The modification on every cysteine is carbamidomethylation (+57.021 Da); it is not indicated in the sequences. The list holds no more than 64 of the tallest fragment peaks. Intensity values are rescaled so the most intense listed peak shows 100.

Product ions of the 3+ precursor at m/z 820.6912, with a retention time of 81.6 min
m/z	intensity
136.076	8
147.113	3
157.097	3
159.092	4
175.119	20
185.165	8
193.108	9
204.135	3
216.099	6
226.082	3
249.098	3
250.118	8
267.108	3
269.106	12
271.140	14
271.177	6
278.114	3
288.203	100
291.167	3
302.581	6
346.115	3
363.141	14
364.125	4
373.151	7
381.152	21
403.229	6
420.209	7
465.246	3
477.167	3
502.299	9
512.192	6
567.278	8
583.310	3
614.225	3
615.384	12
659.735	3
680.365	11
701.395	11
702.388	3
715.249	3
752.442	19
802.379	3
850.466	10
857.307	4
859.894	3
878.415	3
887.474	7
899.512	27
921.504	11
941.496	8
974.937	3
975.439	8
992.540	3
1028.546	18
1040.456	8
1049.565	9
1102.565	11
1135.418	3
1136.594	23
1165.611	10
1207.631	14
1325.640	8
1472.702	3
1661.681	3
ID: NEHMTEDMFCHEFHLVDLR (0.99)
PTMs: only the fixed ones | Molecular formula: C105H154N30O33S3 | Mass error: +2.5 ppm | Bond coverage: 15 of 18 | From protein: GDP-mannose 3,5-epimerase 2 (KK1_011074, A0A151TXQ6) | Residues: 62-80
Annotated peaks:
136.076	8	?
147.113	3	?
157.097	3	?
159.092	4	?
175.119	20	y1
185.165	8	?
193.108	9	?
204.135	3	?
216.099	6	a2
226.082	3	b2-H2O
249.098	3	int(EH-H2O)
250.118	8	?
267.108	3	int(EH)
269.106	12	int(HM)
271.140	14	?
271.177	6	y2-NH3
278.114	3	?
288.203	100	y2
291.167	3	?
302.581	6	?
346.115	3	?
363.141	14	b3-H2O
364.125	4	b3-NH3
373.151	7	?
381.152	21	b3
403.229	6	y3
420.209	7	?
465.246	3	int(HLVD)
477.167	3	int(MTED)
502.299	9	y4
512.192	6	b4
567.278	8	?
583.310	3	y9^2
614.225	3	?
615.384	12	y5
659.735	3	?
680.365	11	?
701.395	11	?
702.388	3	?
715.249	3	?
752.442	19	y6
802.379	3	y12^2
850.466	10	?
857.307	4	b7
859.894	3	y13^2
878.415	3	?
887.474	7	?
899.512	27	y7
921.504	11	?
941.496	8	?
974.937	3	y15^2
975.439	8	?
992.540	3	?
1028.546	18	y8
1040.456	8	y16^2
1049.565	9	?
1102.565	11	?
1135.418	3	b9
1136.594	23	?
1165.611	10	y9
1207.631	14	?
1325.640	8	y10
1472.702	3	y11
1661.681	3	?

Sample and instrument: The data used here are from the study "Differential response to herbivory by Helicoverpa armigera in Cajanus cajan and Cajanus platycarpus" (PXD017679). Sample from Cajanus cajan. Conditions of this sample: material: leaf. Protease used: trypsin. Recorded on Q Exactive HF.